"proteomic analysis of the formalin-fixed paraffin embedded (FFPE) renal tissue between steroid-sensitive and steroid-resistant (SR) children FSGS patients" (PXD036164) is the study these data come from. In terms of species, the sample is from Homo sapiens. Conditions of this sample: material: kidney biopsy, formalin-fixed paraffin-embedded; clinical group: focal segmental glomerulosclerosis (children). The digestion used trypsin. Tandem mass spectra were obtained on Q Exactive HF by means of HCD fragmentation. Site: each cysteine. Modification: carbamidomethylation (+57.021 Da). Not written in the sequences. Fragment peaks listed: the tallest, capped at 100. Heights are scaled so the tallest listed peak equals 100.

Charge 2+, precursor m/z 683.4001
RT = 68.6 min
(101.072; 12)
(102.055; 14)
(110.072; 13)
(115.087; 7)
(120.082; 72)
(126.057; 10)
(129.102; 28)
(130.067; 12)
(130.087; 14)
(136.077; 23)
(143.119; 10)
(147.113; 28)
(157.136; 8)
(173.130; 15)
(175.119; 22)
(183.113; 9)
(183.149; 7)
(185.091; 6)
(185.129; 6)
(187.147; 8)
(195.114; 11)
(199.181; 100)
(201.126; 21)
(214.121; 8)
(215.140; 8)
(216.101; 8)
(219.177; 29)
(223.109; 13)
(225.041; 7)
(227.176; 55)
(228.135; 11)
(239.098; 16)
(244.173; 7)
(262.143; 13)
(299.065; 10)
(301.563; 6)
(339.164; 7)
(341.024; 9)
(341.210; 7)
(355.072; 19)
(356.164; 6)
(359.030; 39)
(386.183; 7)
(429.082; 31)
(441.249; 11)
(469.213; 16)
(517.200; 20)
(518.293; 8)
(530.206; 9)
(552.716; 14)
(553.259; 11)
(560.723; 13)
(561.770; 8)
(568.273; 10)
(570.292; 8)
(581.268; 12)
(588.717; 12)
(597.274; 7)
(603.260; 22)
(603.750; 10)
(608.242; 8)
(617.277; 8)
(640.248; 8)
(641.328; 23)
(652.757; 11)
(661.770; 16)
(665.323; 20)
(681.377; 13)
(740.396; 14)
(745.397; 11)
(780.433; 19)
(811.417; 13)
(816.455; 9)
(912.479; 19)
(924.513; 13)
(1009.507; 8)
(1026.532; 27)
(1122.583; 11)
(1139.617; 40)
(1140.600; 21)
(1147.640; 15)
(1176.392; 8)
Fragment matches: 147.113 = y1, 441.249 = y3, 570.292 = y4, 641.328 = y5, 740.396 = y6, 912.479 = y8, 1026.532 = y9, 1139.617 = y10, 227.176 = b2, 129.102 = y1-H2O, 130.087 = y1-NH3, 553.259 = y4-NH3, 1009.507 = y9-NH3, 1122.583 = y10-NH3, 199.181 = a2, 102.055 = immonium E, 120.082 = immonium F
Peptide call: IILNTAVAEFFK
Match confidence: very high
Mass error: +11.2 ppm; Bonds covered: 8 of 11; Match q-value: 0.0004; Observed mass: 1364.786 Da; Order not fixed by the main ion series: T5-A6